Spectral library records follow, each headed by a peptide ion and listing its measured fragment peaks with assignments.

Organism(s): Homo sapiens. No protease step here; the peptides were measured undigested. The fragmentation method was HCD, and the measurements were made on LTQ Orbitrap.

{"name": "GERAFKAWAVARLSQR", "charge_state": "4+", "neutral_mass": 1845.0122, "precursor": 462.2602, "productMz": [112.087, 115.086, 120.080, 129.102, 130.065, 132.080, 141.065, 143.117, 149.045, 155.117, 159.076, 159.091, 165.102, 167.055, 170.060, 171.112, 171.149, 175.118, 187.071, 187.086, 211.118, 213.102, 223.063, 225.042, 230.128, 258.123, 267.144, 276.169, 326.145, 329.160, 334.807, 335.805, 336.801, 341.016, 342.996, 343.171, 345.190, 357.201, 359.027, 363.188, 365.719, 366.710, 371.702, 380.707, 384.823, 386.214, 390.208, 397.181, 408.000, 408.250, 414.208, 415.252, 415.801, 417.762, 429.087, 429.255, 433.261, 433.512, 445.119, 447.099, 450.771, 451.239, 453.271, 457.279, 457.527, 459.750, 473.747, 478.274, 479.755, 480.756, 495.266, 503.293, 508.290, 522.954, 526.784, 528.629, 533.282, 535.296, 543.811, 548.313, 548.646, 549.628, 561.277, 566.666, 578.304, 579.330, 584.323, 642.367, 643.376, 689.371, 713.404, 726.429, 732.414, 742.397, 744.444, 760.408, 812.471, 883.509, 912.505, 930.515], "RelativeIntensity": [1.2, 1.5, 3.9, 30.0, 3.6, 3.9, 1.7, 3.9, 1.1, 1.5, 2.1, 14.8, 1.3, 7.3, 4.1, 1.8, 1.5, 7.9, 1.8, 3.4, 1.0, 1.0, 2.0, 2.3, 6.0, 8.2, 6.1, 1.2, 2.0, 2.0, 1.2, 1.3, 1.5, 4.3, 2.1, 6.7, 1.5, 5.3, 100.0, 1.1, 3.5, 3.5, 11.6, 14.9, 1.4, 3.5, 3.5, 2.7, 1.5, 1.1, 7.0, 14.4, 1.1, 1.1, 58.7, 2.6, 4.9, 6.4, 8.9, 2.4, 67.6, 1.4, 1.4, 1.6, 1.6, 7.8, 1.6, 1.7, 1.5, 5.2, 1.0, 5.0, 1.1, 1.2, 3.3, 2.3, 19.4, 2.8, 66.2, 2.1, 2.6, 1.4, 22.2, 1.3, 12.7, 46.9, 3.3, 2.4, 5.2, 16.3, 8.8, 1.5, 3.6, 3.1, 1.3, 6.0, 4.8, 5.6, 1.5, 1.4], "annotation": ["imm(R-17)", "", "imm(F)", "", "", "", "", "AV-28 internal", "", "", "a2", "imm(W)", "", "", "", "AV internal", "", "y1", "b2", "", "", "", "", "", "AW-28 internal", "AW internal", "", "FK internal", "b3-17", "AWA internal", "", "", "", "", "", "b3", "b6^2", "y6-17^2", "", "", "y6^2", "", "b7-18^2", "b7^2", "", "a4", "y3", "b4-17", "", "", "b4", "y7^2", "", "", "", "y11^3", "", "", "", "", "y8^2", "", "", "", "", "", "b8^2", "y12^3", "", "", "", "y4", "", "", "", "", "a5", "y9-17^2", "y9^2", "", "", "", "b5", "", "", "y10^2", "", "y5-17", "y11^2", "b6", "y6-17", "", "a7", "b7-18", "", "b7", "y7-17", "y8-17", "", ""]}
Match confidence: 0.99

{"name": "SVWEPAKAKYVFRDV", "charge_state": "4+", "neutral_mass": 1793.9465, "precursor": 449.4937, "productMz": [114.091, 127.086, 129.102, 130.065, 132.080, 136.075, 141.102, 155.118, 158.060, 159.092, 159.112, 169.097, 170.060, 170.095, 181.097, 187.086, 187.107, 200.139, 216.101, 225.102, 235.143, 243.112, 253.096, 258.159, 259.107, 270.123, 271.107, 286.154, 287.149, 288.133, 297.191, 299.102, 299.170, 316.128, 328.233, 350.218, 361.025, 363.022, 368.228, 389.213, 398.891, 431.914, 435.915, 437.214, 461.250, 463.756, 468.925, 478.933, 479.264, 496.323, 513.789, 515.944, 531.318, 536.282, 540.323, 549.315, 563.323, 588.829, 597.834, 598.841, 603.834, 635.350, 638.365, 638.861, 641.378, 647.368, 653.362, 659.395, 699.345, 702.884, 708.884, 711.889, 717.890, 730.878, 731.380, 758.454, 798.413, 827.440, 898.476, 926.507, 997.544, 1125.638, 1196.676], "RelativeIntensity": [9.0, 2.0, 21.9, 16.1, 7.1, 4.5, 5.5, 1.5, 8.1, 25.4, 100.0, 4.4, 8.0, 1.2, 1.1, 2.7, 9.0, 8.6, 27.5, 8.4, 2.3, 3.5, 2.8, 1.4, 3.2, 2.0, 6.1, 1.1, 1.1, 11.1, 6.7, 9.5, 3.3, 8.3, 1.7, 2.5, 2.0, 3.1, 8.0, 2.7, 1.2, 4.0, 1.5, 2.1, 1.2, 1.5, 1.6, 1.8, 3.4, 3.5, 1.4, 1.1, 1.6, 19.1, 1.0, 1.1, 9.2, 1.9, 7.9, 9.3, 1.7, 17.2, 1.1, 1.3, 1.3, 42.3, 3.8, 1.2, 2.7, 9.4, 2.8, 2.5, 1.8, 1.2, 1.3, 1.6, 25.9, 1.2, 1.8, 14.9, 17.9, 3.8, 2.3], "annotation": ["", "", "", "", "", "imm(Y)", "", "", "", "imm(W)", "a2", "b2-18", "", "", "", "", "b2", "AK internal", "", "", "", "", "", "VW-28 internal", "", "", "", "VW internal", "", "WE-28 internal", "PAK internal", "", "", "WE internal", "KAK internal", "", "", "", "PAKA internal", "y3", "", "y11^3", "", "", "", "y7^2", "", "", "", "PAKAK internal", "", "", "", "y4", "", "", "y9^2", "", "", "y10^2", "", "y5", "y11-18^2", "y11-17^2", "", "y11^2", "", "", "", "y12-18^2", "", "y12^2", "", "", "", "", "b7", "", "", "y7", "b9", "y9", "y10"]}
Match confidence: 0.99

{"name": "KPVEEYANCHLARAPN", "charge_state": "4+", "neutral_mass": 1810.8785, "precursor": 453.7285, "productMz": [110.071, 120.080, 129.102, 136.075, 156.076, 169.133, 175.118, 197.128, 226.154, 230.113, 231.124, 237.122, 247.107, 253.092, 254.160, 264.872, 272.171, 280.867, 291.804, 301.128, 307.209, 308.807, 309.816, 316.796, 317.794, 318.791, 319.799, 325.222, 325.808, 326.170, 334.806, 335.218, 335.806, 336.802, 347.740, 353.229, 359.796, 363.734, 363.789, 365.750, 377.807, 381.745, 381.799, 389.714, 391.729, 397.795, 408.786, 409.739, 412.763, 415.807, 417.799, 425.735, 425.778, 426.797, 435.718, 435.808, 436.255, 438.317, 441.221, 443.743, 443.781, 450.628, 450.827, 451.739, 457.249, 466.312, 471.800, 482.590, 484.222, 489.731, 489.807, 497.762, 498.242, 511.263, 525.250, 528.289, 529.298, 533.270, 533.521, 533.763, 535.767, 538.277, 540.333, 547.293, 565.299, 579.398, 582.813, 583.308, 602.269, 615.295, 623.399, 624.339, 633.341, 641.371, 651.357, 746.370, 766.382, 778.437, 830.382, 881.438], "RelativeIntensity": [73.7, 11.7, 35.0, 100.0, 36.7, 5.6, 4.8, 5.8, 9.4, 11.4, 4.8, 6.4, 4.5, 6.2, 12.0, 4.7, 15.9, 9.4, 12.0, 5.2, 8.6, 7.8, 4.5, 6.0, 5.5, 76.8, 19.8, 10.7, 5.6, 6.7, 5.2, 4.6, 11.9, 52.3, 7.7, 44.2, 6.9, 50.5, 79.8, 32.5, 7.3, 19.5, 57.2, 10.6, 64.4, 26.3, 83.4, 21.9, 9.3, 7.8, 4.4, 6.7, 7.0, 68.8, 5.1, 12.3, 15.5, 19.6, 7.5, 5.7, 6.4, 5.8, 4.8, 4.4, 5.8, 29.9, 7.2, 4.9, 12.1, 6.4, 4.9, 8.5, 9.4, 5.5, 6.9, 24.0, 4.9, 23.1, 19.3, 29.1, 4.6, 5.0, 4.9, 5.3, 7.6, 4.5, 5.3, 23.0, 5.4, 7.1, 14.6, 7.2, 4.6, 22.0, 4.8, 4.8, 8.1, 5.4, 7.4, 4.8], "annotation": ["imm(H)", "", "", "imm(Y)", "", "", "", "", "b2", "y2", "", "", "", "", "", "", "", "", "", "", "b3-18", "", "", "", "", "", "", "b3", "", "PVE internal", "", "", "", "", "", "", "", "", "", "", "", "", "", "y7^2", "", "", "", "", "", "", "", "", "", "", "", "", "b4-18", "", "y8^2", "", "", "", "", "", "y4", "", "", "", "", "y9-17^2", "", "", "y9^2", "y5-17", "y10-17^2", "y5", "", "", "", "y10^2", "", "", "", "", "b5-18", "", "", "b5", "", "y11^2", "", "y6-17", "", "y6", "", "b6", "", "y7", "", "y8"]}
Match confidence: 0.99